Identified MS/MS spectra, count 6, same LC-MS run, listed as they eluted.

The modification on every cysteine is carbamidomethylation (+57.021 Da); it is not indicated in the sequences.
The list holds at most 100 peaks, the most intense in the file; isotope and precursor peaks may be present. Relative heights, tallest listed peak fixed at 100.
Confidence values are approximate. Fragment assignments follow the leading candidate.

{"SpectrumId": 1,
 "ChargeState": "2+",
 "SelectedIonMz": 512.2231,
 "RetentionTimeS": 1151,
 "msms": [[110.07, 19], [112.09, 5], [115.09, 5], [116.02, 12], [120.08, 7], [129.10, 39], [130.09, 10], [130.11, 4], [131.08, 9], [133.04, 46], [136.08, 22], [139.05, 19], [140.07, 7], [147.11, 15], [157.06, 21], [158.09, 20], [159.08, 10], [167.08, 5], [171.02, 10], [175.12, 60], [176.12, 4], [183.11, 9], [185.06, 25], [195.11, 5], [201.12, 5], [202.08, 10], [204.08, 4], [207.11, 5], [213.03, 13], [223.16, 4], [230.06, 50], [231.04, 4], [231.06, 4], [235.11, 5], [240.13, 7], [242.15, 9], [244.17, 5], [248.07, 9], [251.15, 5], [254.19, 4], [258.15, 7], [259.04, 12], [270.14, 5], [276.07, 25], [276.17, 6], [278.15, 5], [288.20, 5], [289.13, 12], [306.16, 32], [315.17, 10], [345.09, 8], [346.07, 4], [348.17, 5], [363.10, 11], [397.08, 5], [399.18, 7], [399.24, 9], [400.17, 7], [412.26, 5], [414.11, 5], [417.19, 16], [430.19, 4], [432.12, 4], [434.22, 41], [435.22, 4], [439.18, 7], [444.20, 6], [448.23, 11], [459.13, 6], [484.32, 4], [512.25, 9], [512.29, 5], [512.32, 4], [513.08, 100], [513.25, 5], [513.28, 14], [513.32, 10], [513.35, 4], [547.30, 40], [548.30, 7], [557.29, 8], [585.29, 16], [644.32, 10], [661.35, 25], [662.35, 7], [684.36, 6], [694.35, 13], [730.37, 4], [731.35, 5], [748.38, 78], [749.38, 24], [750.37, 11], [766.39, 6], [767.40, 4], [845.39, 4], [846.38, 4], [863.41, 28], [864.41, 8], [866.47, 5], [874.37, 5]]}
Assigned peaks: 112.09 imm. R-NH3 | 133.04 a1 | 158.09 y1-NH3 | 175.12 y1 | 176.12 y1 M+1 | 202.08 internal SN | 242.15 internal LQ | 248.07 a2 | 276.07 b2 | 289.13 y2-NH3 | 306.16 y2 | 315.17 internal SNL | 345.09 b3-H2O | 363.10 b3 | 417.19 y3-NH3 | 430.19 internal DSNL | 434.22 y3 | 435.22 y3 M+1 | 459.13 b4-H2O | 547.30 y4 | 548.30 y4 M+1 | 644.32 y5-NH3 | 661.35 y5 | 662.35 y5 M+1 | 730.37 y6-H2O | 731.35 y6-NH3 | 748.38 y6 | 749.38 y6 M+1 | 845.39 y7-H2O | 846.38 y7-NH3 | 863.41 y7 | 864.41 y7 M+1
Possible sequences: {"CDSNLQMR": "99%"}
Mods: only the fixed ones | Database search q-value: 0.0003

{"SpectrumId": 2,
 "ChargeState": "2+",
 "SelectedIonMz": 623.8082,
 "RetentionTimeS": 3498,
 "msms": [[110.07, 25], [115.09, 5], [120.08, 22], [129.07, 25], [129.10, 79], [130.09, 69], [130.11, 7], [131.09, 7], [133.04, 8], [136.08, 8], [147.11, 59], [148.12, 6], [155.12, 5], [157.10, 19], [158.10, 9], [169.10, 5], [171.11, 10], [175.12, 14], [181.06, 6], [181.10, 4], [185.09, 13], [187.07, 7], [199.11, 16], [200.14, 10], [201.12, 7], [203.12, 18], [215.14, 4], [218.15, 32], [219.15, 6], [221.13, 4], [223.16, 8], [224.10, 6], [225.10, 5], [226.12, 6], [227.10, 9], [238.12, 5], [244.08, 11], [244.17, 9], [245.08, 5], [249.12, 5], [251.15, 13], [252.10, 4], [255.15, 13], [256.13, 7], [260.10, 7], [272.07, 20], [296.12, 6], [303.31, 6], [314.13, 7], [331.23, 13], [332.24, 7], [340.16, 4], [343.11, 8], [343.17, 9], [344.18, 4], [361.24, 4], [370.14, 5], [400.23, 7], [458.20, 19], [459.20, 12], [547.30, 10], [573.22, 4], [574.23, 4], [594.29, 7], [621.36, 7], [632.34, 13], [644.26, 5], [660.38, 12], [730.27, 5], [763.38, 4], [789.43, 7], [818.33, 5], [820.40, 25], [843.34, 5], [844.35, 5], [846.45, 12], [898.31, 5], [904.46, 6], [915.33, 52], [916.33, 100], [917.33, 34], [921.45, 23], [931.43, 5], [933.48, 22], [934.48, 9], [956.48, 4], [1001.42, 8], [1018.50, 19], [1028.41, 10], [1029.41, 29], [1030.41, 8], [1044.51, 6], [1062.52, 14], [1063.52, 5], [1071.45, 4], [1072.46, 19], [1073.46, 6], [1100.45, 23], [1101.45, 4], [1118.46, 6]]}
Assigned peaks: 120.08 imm. F | 157.10 a2 | 175.12 y1 | 185.09 b2 | 255.15 y2-NH3 | 296.12 b3-H2O | 314.13 b3 | 400.23 y4 | 547.30 y5 | 660.38 y6 | 789.43 y7 | 846.45 y8 | 933.48 y9 | 934.48 y9 M+1 | 1044.51 y10-H2O | 1062.52 y10 | 1063.52 y10 M+1
Possible sequences: {"SPESGELFGAPR": "99%"}
Mods: none | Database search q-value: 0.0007

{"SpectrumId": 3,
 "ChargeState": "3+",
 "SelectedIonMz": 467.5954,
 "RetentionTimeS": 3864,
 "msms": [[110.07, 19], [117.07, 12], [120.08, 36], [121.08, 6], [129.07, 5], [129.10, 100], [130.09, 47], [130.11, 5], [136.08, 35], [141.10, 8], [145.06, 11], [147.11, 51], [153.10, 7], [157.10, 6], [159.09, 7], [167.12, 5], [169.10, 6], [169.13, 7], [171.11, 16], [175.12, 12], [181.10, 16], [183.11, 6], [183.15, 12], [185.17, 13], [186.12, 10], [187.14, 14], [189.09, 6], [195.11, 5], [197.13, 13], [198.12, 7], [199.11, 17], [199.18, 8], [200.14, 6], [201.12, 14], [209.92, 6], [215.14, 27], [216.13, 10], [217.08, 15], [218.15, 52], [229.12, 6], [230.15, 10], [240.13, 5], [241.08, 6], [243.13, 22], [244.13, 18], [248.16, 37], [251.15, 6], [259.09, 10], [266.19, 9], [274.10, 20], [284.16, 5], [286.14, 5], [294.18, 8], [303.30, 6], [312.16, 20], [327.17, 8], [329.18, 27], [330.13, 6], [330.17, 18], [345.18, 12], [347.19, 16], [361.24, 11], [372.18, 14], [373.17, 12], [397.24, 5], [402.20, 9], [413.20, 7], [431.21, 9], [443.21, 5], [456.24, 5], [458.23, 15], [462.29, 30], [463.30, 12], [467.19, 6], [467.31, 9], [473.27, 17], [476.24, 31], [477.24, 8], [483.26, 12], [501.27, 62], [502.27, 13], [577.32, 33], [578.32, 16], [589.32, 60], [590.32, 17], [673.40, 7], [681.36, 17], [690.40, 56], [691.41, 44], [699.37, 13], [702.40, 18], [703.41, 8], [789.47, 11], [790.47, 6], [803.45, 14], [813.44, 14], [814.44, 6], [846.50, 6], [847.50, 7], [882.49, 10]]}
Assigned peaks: 129.10 y1-H2O | 130.09 y1-NH3 | 130.11 y1-H2O M+1 | 147.11 y1 | 198.12 b2-H2O | 199.11 b2-NH3 | 200.14 y2-H2O | 201.12 y2-NH3 | 216.13 b2 | 218.15 y2 | 274.10 internal SEG | 286.14 internal EGV | 327.17 b3-H2O | 329.18 y3-H2O | 330.13 internal EEA | 330.17 y3-NH3 | 345.18 b3 | 347.19 y3 | 372.18 internal LEE | 373.17 internal SEGV | 402.20 b4 | 443.21 internal LEEA | 458.23 y4-H2O | 473.27 a5 | 476.24 y4 | 477.24 y4 M+1 | 483.26 b5-H2O | 501.27 b5 | 502.27 b5 M+1 | 589.32 y5 | 590.32 y5 M+1 | 681.36 b7-H2O | 699.37 b7 | 702.40 y6 | 703.41 y6 M+1 | 803.45 y7 | 882.49 y8-H2O
Possible sequences: {"KSEGVPTILEEAK": "99%"}
Mods: none | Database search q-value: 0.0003
Likely also present: SGVLDTLTK (2+, m/z 467.27): 145.06 b2 | 244.13 b3 | 248.16 y2 | 361.24 y3 | 462.29 y4 | 577.32 y5 | 690.40 y6 | 789.47 y7 | 846.50 y8

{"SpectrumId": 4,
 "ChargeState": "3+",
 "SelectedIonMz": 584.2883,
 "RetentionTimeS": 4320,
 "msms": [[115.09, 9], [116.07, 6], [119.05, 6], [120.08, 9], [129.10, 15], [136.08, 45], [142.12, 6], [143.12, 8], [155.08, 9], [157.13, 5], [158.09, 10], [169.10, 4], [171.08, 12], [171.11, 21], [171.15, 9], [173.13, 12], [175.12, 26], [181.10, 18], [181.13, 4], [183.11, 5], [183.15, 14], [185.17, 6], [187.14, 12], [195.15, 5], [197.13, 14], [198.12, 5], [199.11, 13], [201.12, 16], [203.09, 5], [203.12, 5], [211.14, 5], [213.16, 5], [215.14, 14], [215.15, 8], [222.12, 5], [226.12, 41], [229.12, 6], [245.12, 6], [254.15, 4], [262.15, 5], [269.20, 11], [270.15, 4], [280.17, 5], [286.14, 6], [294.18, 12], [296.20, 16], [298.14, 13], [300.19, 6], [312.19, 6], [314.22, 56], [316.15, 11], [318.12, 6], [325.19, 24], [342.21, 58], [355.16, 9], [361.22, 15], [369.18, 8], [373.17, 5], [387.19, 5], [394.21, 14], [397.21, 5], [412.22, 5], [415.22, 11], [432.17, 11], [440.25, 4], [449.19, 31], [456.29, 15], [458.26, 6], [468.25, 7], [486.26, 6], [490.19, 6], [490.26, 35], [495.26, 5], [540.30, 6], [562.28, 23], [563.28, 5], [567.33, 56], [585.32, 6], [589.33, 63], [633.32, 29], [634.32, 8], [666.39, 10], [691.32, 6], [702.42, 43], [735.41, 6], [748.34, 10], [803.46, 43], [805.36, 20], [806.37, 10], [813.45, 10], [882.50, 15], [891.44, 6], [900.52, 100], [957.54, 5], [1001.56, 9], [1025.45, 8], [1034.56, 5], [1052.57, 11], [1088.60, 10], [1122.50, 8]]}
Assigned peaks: 136.08 imm. Y | 158.09 y1-NH3 | 175.12 y1 | 187.14 a2 | 197.13 b2-H2O | 215.14 b2 | 296.20 b3-H2O | 298.14 internal VDT-H2O | 300.19 internal TVV | 316.15 internal VDT | 318.12 y2-NH3 | 415.22 internal TVVD | 432.17 y3-NH3 | 449.19 y3 | 490.19 internal PGYGD | 562.28 y4 | 563.28 y4 M+1 | 633.32 y5 | 634.32 y5 M+1 | 748.34 y6 | 805.36 y7 | 806.37 y7 M+1 | 1025.45 y9 | 1122.50 y10
Possible sequences: {"LTVVDTPGYGDAINCR": "99%"}
Mods: only the fixed ones | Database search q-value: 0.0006

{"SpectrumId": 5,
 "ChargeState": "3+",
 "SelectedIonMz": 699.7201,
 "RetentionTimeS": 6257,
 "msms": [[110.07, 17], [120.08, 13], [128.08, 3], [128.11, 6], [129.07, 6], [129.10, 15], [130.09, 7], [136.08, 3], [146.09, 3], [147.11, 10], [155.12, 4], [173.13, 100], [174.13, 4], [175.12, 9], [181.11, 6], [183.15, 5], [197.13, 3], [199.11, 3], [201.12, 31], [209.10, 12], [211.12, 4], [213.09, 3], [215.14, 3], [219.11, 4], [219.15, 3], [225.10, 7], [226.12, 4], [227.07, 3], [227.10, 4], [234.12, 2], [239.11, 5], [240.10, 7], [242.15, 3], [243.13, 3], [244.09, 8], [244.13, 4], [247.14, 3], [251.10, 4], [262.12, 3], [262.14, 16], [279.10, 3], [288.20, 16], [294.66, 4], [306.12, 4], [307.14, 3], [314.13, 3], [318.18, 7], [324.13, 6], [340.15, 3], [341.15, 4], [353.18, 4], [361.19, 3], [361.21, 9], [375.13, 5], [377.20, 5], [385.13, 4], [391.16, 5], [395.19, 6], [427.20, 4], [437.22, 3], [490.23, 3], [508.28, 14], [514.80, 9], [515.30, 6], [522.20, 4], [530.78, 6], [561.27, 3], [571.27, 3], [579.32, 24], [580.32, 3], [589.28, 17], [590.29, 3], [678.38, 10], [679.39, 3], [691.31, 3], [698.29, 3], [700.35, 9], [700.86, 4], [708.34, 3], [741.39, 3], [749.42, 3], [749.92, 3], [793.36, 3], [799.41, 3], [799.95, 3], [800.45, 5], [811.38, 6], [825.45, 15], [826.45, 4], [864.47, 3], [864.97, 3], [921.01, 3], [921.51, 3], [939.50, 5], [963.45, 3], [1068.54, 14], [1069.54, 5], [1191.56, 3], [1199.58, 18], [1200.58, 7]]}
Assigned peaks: 175.12 y1 | 239.11 b2-H2O | 240.10 b2-NH3 | 288.20 y2 | 353.18 b3-NH3 | 514.80 y9 2+ | 515.30 y9 2+ M+1 | 749.42 y13 2+ | 749.92 y13 2+ M+1 | 799.95 y14 2+ | 800.45 y14 2+ M+1 | 864.47 y15 2+ | 864.97 y15 2+ M+1 | 921.01 y16 2+ | 921.51 y16 2+ M+1
Possible sequences: {"QQLETLQLDGGRLEVELR": "90%"}
Mods: none | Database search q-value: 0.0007
Likely also present: TVMENFVAFVDK (2+, m/z 700.35): 147.11 y1 | 201.12 b2 | 262.14 y2 | 361.21 y3 | 508.28 y4 | 579.32 y5 | 678.38 y6 | 825.45 y7 | 939.50 y8 | 1068.54 y9 | 1199.58 y10

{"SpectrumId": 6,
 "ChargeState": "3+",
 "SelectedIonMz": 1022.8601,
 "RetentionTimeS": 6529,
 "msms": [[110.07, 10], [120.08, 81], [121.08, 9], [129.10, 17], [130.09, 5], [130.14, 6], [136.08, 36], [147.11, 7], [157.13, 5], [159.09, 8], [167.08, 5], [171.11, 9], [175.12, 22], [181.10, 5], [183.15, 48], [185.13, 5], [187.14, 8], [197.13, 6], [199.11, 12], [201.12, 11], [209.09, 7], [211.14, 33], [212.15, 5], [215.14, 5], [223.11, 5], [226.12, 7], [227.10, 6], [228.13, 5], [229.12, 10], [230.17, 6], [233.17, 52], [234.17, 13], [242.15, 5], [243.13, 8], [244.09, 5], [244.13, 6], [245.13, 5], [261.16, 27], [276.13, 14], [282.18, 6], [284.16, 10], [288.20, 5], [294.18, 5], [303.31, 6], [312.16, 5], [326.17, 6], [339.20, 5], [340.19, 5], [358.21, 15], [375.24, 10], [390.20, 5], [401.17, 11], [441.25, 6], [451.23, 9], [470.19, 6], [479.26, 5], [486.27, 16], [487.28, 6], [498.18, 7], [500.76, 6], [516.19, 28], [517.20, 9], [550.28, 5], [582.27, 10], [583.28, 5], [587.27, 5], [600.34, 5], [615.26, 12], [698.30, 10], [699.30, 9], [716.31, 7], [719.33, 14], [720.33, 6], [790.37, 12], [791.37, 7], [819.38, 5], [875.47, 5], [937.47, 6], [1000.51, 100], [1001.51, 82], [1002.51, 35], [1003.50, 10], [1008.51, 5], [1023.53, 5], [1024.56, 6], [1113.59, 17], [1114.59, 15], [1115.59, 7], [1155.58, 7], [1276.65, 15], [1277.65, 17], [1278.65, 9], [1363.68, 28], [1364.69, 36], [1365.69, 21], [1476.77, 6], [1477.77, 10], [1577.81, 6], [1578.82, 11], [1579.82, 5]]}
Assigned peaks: 110.07 imm. H | 120.08 imm. F | 121.08 imm. F M+1 | 136.08 imm. Y | 157.13 internal LA-CO | 171.11 internal PT-CO | 175.12 y1 | 181.10 internal PT-H2O | 183.15 internal PI-CO | 185.13 internal LA | 187.14 internal TI-CO | 197.13 internal TI-H2O | 199.11 internal PT | 201.12 internal VT | 209.09 internal EP-H2O | 211.14 internal PI | 212.15 internal PI M+1 | 215.14 internal TI | 226.12 y3 2+ | 227.10 internal EP | 233.17 a2 | 234.17 a2 M+1 | 243.13 internal LE | 261.16 b2 | 276.13 internal FQ | 282.18 internal PLA | 340.19 internal LEP | 358.21 internal PIF | 390.20 b3 | 401.17 internal PTSD | 451.23 y3 | 486.27 internal PIFQ | 487.28 internal PIFQ M+1 | 500.76 y8 2+ | 516.19 internal PTSDD | 517.20 internal PTSDD M+1 | 550.28 internal PLAHM | 582.27 y4 | 583.28 y4 M+1 | 600.34 b5 | 615.26 internal PTSDDV | 719.33 y5 | 720.33 y5 M+1 | 790.37 y6 | 791.37 y6 M+1 | 875.47 b7 | 1000.51 y8 | 1001.51 y8 M+1 | 1002.51 y8 M+2 | 1113.59 y9 | 1114.59 y9 M+1 | 1115.59 y9 M+2 | 1276.65 y10 | 1277.65 y10 M+1 | 1278.65 y10 M+2 | 1363.68 y11 | 1364.69 y11 M+1 | 1365.69 y11 M+2 | 1476.77 y12 | 1477.77 y12 M+1 | 1577.81 y13
Possible sequences: {"FLEPIFQPTSDDVTISYLPLAHMFER": "90%"}
Mods: none | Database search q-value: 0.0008

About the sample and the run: Sample species: Mus musculus. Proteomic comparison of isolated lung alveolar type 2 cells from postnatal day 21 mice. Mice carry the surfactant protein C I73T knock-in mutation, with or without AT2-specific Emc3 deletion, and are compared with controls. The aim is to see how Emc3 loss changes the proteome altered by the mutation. Enzyme used for proteolysis: trypsin. The peptide ions were fragmented by HCD; the mass spectrometer was Q Exactive HF.